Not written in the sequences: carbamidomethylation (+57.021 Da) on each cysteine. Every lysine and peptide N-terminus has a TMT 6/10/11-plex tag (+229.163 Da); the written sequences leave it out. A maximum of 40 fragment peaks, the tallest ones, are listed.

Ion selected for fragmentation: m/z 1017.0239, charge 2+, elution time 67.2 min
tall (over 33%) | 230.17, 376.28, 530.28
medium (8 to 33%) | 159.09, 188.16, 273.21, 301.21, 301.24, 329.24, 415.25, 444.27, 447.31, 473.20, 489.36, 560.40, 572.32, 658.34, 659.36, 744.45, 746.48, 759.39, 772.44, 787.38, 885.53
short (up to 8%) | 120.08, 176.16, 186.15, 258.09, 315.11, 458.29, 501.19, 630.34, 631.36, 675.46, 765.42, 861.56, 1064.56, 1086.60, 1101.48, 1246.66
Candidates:
1. ANDQEPCGWWLAK (prob. 99%)
Modified residues: only the fixed ones
Molecular formula: C86[13C]8H139N21[15N]2O25S
Theoretical neutral mass: 2032.0242 Da
Mass error: +4.4 ppm
Cleavages seen: 10 of 12
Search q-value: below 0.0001
Protein match: RNA-binding protein FXR1 (Fxr1, Q61584)
Protein positions: 71-83
Identified fragments: 376.28 -> y1 | 447.31 -> y2 | 560.40 -> y3 | 746.48 -> y4 | 1246.66 -> y8 | 301.21 -> b1 | 415.25 -> b2 | 530.28 -> b3 | 658.34 -> b4 | 787.38 -> b5 | 1101.48 -> b8 | 273.21 -> a1 | 630.34 -> a4 | 759.39 -> a5 | 258.09 -> internal PC | 315.11 -> internal PCG | 501.19 -> internal PCGW | 159.09 -> imm W | 230.17 -> intact tag
Another precursor seems to contribute: VDQSILTGESVSVIK (2+), giving 444.27 -> b2 | 489.36 -> y2 | 572.32 -> b3 | 659.36 -> b4 | 675.46 -> y4 | 772.44 -> b5 | 861.56 -> y6 | 885.53 -> b6

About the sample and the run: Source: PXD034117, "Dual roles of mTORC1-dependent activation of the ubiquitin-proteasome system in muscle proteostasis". Taxon: Mus musculus. The sample: material: skeletal muscle. The peptides come from proteins digested with trypsin. Spectra from Q Exactive HF.